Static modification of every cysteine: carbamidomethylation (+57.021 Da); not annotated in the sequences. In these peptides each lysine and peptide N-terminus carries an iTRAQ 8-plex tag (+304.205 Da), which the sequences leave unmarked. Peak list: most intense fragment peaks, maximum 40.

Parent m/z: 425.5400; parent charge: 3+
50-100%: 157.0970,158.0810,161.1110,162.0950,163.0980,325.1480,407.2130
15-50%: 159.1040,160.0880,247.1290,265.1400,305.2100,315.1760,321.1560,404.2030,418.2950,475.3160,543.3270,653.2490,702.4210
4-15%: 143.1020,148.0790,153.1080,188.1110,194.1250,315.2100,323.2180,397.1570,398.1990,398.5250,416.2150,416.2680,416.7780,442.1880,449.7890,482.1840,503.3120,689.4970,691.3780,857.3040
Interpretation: IGM(ox)GNCM(ox)R
Certainty: 0.90
Elemental formula: C42[13C]7H87N16[15N]O16S3; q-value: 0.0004; Protein match: Uncharacterized protein (PTTT1_LOCUS27616, A0A8J9SY17); Location: 106-113; Organism: Phaeodactylum tricornutum; Observed mass: 1273.598 Da
Peaks accounted for: 305.21 -> tag ion; 404.20 -> p-CH4SO+++; 418.30 -> b(1); 475.32 -> b(2); 482.18 -> y(3); 653.25 -> y(5); 857.30 -> y(7)

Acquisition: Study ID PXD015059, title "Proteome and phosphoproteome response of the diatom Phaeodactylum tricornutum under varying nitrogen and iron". This sample is of Phaeodactylum tricornutum origin. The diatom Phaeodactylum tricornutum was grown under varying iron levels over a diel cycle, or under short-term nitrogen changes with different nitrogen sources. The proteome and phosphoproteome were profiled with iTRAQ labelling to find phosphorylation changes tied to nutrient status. Conditions of this sample: material: cells. The digesting enzyme was trypsin. Instrument for these spectra: LTQ Orbitrap Velos.